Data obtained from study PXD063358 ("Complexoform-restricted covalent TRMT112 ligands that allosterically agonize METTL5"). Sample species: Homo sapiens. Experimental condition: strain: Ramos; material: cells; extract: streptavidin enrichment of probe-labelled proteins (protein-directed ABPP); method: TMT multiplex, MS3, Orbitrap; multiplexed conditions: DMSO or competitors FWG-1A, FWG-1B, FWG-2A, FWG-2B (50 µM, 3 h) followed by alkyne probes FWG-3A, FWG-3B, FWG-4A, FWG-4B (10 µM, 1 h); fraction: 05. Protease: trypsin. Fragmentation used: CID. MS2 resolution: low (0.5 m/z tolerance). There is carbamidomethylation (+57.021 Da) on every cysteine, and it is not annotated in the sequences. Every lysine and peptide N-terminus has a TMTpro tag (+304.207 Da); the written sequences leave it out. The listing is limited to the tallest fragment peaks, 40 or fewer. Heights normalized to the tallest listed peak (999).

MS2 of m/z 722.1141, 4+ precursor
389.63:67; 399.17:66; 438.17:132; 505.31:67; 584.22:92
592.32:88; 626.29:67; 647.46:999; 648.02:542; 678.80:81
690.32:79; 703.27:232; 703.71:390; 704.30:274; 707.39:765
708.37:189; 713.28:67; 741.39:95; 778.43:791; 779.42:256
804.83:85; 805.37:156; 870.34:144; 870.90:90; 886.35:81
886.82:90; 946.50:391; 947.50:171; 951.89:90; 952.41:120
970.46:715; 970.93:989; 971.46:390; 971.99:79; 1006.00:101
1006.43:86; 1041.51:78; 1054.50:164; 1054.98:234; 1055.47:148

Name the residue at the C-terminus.
Residue: arginine (R).

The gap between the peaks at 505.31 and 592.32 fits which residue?
A gap of 87.01 fits serine (S), residue mass 87.03.

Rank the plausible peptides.
1. SISDAPAPAYHDPLYLEDQVSHR, firm, 99%

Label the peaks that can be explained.
399.17 [y3]; 626.29 [y5]; 741.39 [y6]; 870.34 [y7]; 678.80 [y11^2+]; 886.82 [y14^2+]; 970.93 [y16^2+]; 647.46 [y16^3+]; 1006.00 [y17^2+]; 1054.98 [y18^2+]; 703.71 [y18^3+]; 505.31 [b2]; 592.32 [b3]; 707.39 [b4]; 778.43 [b5]; 389.63 [b5^2+]; 946.50 [b7]; 870.90 [b14^2+]; 952.41 [b15^2+]; 804.83 [y13^2+ or b13-H2O^2+]; 708.37 [b4 isotope]; 779.42 [b5 isotope]; 947.50 [b7 isotope]

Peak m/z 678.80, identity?
The ion y11^2+ gives the peak at m/z 678.80; it corresponds to the last 11 residues (PLYLEDQVSHR), charge 2+.

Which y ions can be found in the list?
y3, y5, y6, y7, y11, y14, y16, y17 and y18.

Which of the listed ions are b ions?
b2, b3, b4, b5, b7, b14 and b15.

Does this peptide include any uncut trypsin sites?
The peptide contains none.